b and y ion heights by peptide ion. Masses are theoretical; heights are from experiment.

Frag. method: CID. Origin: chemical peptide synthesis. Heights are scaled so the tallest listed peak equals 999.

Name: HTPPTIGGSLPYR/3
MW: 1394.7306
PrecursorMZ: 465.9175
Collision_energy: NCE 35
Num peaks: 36
169.595 4 y2²⁺
175.119 19 y1
217.113 6 b4²⁺
218.121 25 y3²⁺
239.114 18 b2
267.637 20 b5²⁺
274.663 64 y4²⁺
318.179 22 y5²⁺
324.179 95 b6²⁺
336.167 5 b3
338.182 74 y2
346.690 69 y6²⁺
352.690 370 b7²⁺
375.201 115 y7²⁺
381.201 145 b8²⁺
424.717 165 b9²⁺
431.743 84 y8²⁺
433.219 14 b4
435.235 999 y3
481.259 421 b10²⁺
482.267 34 y9²⁺
529.785 23 b11²⁺
534.267 222 b5
548.319 132 y4
579.319 8 y11²⁺
611.317 33 b12²⁺
635.351 95 y5
647.351 231 b6
692.373 163 y6
704.373 74 b7
749.394 168 y7
761.394 27 b8
848.426 54 b9
862.478 3 y8
961.510 7 b10
963.526 1 y9

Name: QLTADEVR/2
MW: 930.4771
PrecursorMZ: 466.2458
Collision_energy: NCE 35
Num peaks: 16
175.119 304 y1
242.150 208 b2
259.632 1 y4²⁺
274.187 505 y2
295.151 3 y5²⁺
343.198 35 b3
345.674 733 y6²⁺
403.230 578 y3
414.235 18 b4
518.257 999 y4
529.262 39 b5
589.294 516 y5
658.304 66 b6
690.342 643 y6
757.373 11 b7
803.426 20 y7

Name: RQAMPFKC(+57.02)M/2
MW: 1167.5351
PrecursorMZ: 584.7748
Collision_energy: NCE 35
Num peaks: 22
244.126 32 b4²⁺
285.167 14 b2
293.130 92 y4²⁺
310.089 396 y2
356.204 31 b3
366.187 7 b6²⁺
407.176 10 y6²⁺
430.234 12 b7²⁺
438.184 155 y3
442.695 13 y7²⁺
487.245 490 b4
506.724 9 y8²⁺
510.249 582 b8²⁺
584.297 1 b5
585.252 1 y4
682.305 281 y5
731.366 342 b6
813.346 31 y6
859.461 999 b7
884.383 6 y7
1012.441 6 y8
1019.491 17 b8

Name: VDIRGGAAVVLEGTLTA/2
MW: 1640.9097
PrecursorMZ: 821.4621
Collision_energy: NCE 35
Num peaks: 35
304.187 28 y3
328.187 16 b3
405.234 31 y4
420.240 7 b9²⁺
462.256 75 y5
469.775 32 b10²⁺
484.288 81 b4
526.317 26 b11²⁺
541.309 69 b5
591.298 254 y6
598.331 58 b6
619.349 81 b13²⁺
669.872 317 b14²⁺
704.383 432 y7
714.414 159 y15²⁺
726.414 314 b15²⁺
740.405 150 b8
771.928 63 y16²⁺
776.938 731 b16²⁺
803.451 999 y8
839.473 543 b9
902.519 75 y9
938.542 473 b10
973.556 24 y10
1044.594 20 y11
1051.626 409 b11
1101.615 8 y12
1158.636 62 y13
1180.668 361 b12
1237.690 80 b13
1314.738 18 y14
1338.738 121 b14
1427.822 3 y15
1451.822 62 b15
1552.869 5 b16

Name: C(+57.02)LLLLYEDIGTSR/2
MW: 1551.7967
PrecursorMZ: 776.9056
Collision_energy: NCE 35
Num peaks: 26
262.151 36 y2
274.122 61 b2
363.199 103 y3
387.206 409 b3
389.190 6 y7²⁺
420.220 247 y4
470.722 20 y8²⁺
500.290 292 b4
527.264 8 y9²⁺
533.304 230 y5
583.806 8 y10²⁺
613.374 359 b5
640.348 32 y11²⁺
648.331 198 y6
696.890 4 y12²⁺
776.438 2 b6
905.480 114 b7
940.437 999 y8
1020.507 93 b8
1053.521 567 y9
1133.591 161 b9
1166.605 285 y10
1190.613 107 b10
1279.689 138 y11
1291.660 49 b11
1378.692 16 b12

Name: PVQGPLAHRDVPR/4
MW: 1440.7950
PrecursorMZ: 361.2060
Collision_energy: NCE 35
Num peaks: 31
136.589 2 y2²⁺
175.119 33 y1
186.124 4 y3²⁺
197.128 61 b2
243.637 1 y4²⁺
260.481 44 y6³⁺
272.172 32 y2
319.519 8 b9³⁺
321.854 44 y8³⁺
325.187 28 b3
354.205 4 y9³⁺
371.240 57 y3
382.208 248 b4
390.884 336 b11³⁺
400.724 9 b8²⁺
425.736 999 y7²⁺
479.261 89 b5
482.278 400 y8²⁺
486.267 10 y4
530.804 29 y9²⁺
536.288 8 b10²⁺
559.315 74 y10²⁺
585.823 1 b11²⁺
592.345 44 b6
623.344 13 y11²⁺
642.368 1 y5
663.382 4 b7
779.427 1 y6
800.441 1 b8
850.464 1 y7
956.542 1 b9

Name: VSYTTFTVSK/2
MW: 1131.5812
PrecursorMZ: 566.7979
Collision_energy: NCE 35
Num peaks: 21
187.108 164 b2
234.145 75 y2
291.168 1 y5²⁺
333.213 75 y3
341.692 3 y6²⁺
350.171 29 b3
392.216 2 y7²⁺
434.261 145 y4
451.219 126 b4
473.748 374 y8²⁺
517.264 30 y9²⁺
552.266 49 b5
581.329 272 y5
682.377 430 y6
699.335 43 b6
783.425 547 y7
800.383 17 b7
899.451 32 b8
946.488 999 y8
986.483 12 b9
1033.520 225 y9

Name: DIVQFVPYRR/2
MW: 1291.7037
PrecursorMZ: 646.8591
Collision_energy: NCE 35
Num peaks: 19
229.118 50 b2
328.187 30 b3
331.220 11 y2
345.706 11 y5²⁺
419.240 20 y6²⁺
456.245 20 b4
483.269 53 y7²⁺
494.283 6 y3
532.804 82 y8²⁺
589.346 999 y9²⁺
591.336 165 y4
603.314 71 b5
690.405 34 y5
702.382 19 b6
799.435 1 b7
837.473 37 y6
965.532 20 y7
1064.600 4 y8
1118.599 67 b9

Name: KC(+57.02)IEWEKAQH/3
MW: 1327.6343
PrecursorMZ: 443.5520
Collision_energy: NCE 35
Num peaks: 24
142.571 3 y2²⁺
145.070 1 b2²⁺
178.090 1 y3²⁺
201.612 7 b3²⁺
266.133 17 b4²⁺
284.135 13 y2
289.133 22 b2
355.172 128 y3
359.173 14 b5²⁺
402.217 30 b3
464.220 34 y7²⁺
483.267 191 y4
487.742 7 b7²⁺
531.260 127 b4
587.290 85 b9²⁺
600.777 999 y9²⁺
612.310 77 y5
717.339 56 b5
798.389 71 y6
846.381 60 b6
927.432 64 y7
974.476 6 b7
1040.516 1 y8
1045.514 46 b8

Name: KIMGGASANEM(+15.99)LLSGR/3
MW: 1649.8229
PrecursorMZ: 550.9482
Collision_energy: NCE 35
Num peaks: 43
175.119 86 y1
187.117 5 b3²⁺
232.140 166 y2
242.186 49 b2
244.138 25 b5²⁺
273.174 43 y5²⁺
319.172 967 y3
323.173 18 b7²⁺
346.692 145 y6²⁺
358.692 35 b8²⁺
373.227 124 b3
411.213 127 y7²⁺
415.713 32 b9²⁺
430.248 93 b4
432.257 999 y4
468.234 187 y8²⁺
480.234 235 b10²⁺
487.270 107 b5
503.753 64 y9²⁺
545.341 815 y5
547.269 19 y10²⁺
558.307 116 b6
582.788 43 y11²⁺
610.294 653 b12²⁺
611.298 179 y12²⁺
639.809 194 y13²⁺
645.339 138 b7
666.836 465 b13²⁺
692.376 264 y6
705.329 217 y14²⁺
710.352 179 b14²⁺
716.376 178 b8
738.863 34 b15²⁺
761.871 282 y15²⁺
821.419 81 y7
830.419 135 b9
935.461 54 y8
959.461 65 b10
1006.499 8 y9
1093.531 13 y10
1106.497 39 b11
1219.581 8 b12
1221.589 5 y12

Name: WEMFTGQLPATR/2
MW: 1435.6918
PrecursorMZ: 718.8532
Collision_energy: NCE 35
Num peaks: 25
276.167 22 y2
316.129 306 b2
343.203 9 y6²⁺
347.204 31 y3
422.238 5 y8²⁺
444.257 999 y4
447.170 164 b3
495.772 10 y9²⁺
557.341 324 y5
561.292 118 y10²⁺
594.238 122 b4
625.814 18 y11²⁺
685.399 120 y6
695.286 119 b5
742.421 546 y7
752.307 37 b6
843.468 582 y8
880.366 122 b7
990.537 415 y9
993.450 459 b8
1090.503 21 b9
1121.577 580 y10
1161.540 22 b10
1250.620 29 y11
1262.587 40 b11

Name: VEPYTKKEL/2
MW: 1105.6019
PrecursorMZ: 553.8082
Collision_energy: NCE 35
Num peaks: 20
229.118 74 b2
259.171 1 y4²⁺
261.145 15 y2
309.695 3 y5²⁺
326.171 2 b3
389.239 13 y3
391.226 4 y6²⁺
423.740 2 b7²⁺
439.753 999 y7²⁺
488.261 32 b8²⁺
504.274 12 y8²⁺
517.334 11 y4
590.282 3 b5
618.382 55 y5
718.377 2 b6
781.445 21 y6
846.472 14 b7
878.498 284 y7
975.515 1 b8
1007.541 1 y8

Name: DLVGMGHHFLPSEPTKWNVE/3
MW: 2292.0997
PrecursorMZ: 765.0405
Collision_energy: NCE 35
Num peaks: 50
229.118 45 b2
247.129 35 y2
328.187 50 b3
338.177 6 y5²⁺
361.172 14 y3
385.208 22 b4
424.198 31 b8²⁺
437.227 166 y7²⁺
497.732 278 b9²⁺
516.249 35 b5
545.264 39 y9²⁺
547.251 70 y4
554.274 470 b10²⁺
573.270 13 b6
593.791 686 y10²⁺
602.800 129 b11²⁺
646.316 119 b12²⁺
650.333 123 y11²⁺
675.346 56 y5
710.329 897 b7
710.838 897 b13²⁺
723.867 15 y12²⁺
759.364 2 b14²⁺
776.394 43 y6
792.396 65 y13²⁺
809.888 52 b15²⁺
847.388 131 b8
860.926 80 y14²⁺
873.446 828 y7
889.436 247 y15²⁺
954.957 76 y16²⁺
966.975 83 b17²⁺
983.467 816 y17²⁺
994.456 131 b9
1002.489 80 y8
1023.996 499 b18²⁺
1033.002 315 y18²⁺
1073.531 670 b19²⁺
1089.521 127 y9
1089.544 127 y19²⁺
1107.540 999 b10
1186.574 442 y10
1204.593 16 b11
1291.625 14 b12
1299.658 28 y11
1420.668 56 b13
1446.726 2 y12
1517.721 1 b14
1583.785 1 y13
1618.768 1 b15

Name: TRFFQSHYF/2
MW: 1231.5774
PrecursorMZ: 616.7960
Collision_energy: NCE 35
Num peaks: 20
258.156 24 b2
277.124 2 y4²⁺
329.150 169 y2
340.679 3 b5²⁺
341.153 8 y5²⁺
384.195 5 b6²⁺
405.224 12 b3
452.725 839 b7²⁺
466.208 53 y3
534.257 999 b8²⁺
552.293 63 b4
553.241 84 y4
566.272 9 y8²⁺
680.352 209 b5
681.299 66 y5
767.383 218 b6
828.367 13 y6
904.442 491 b7
975.436 38 y7
1067.506 8 b8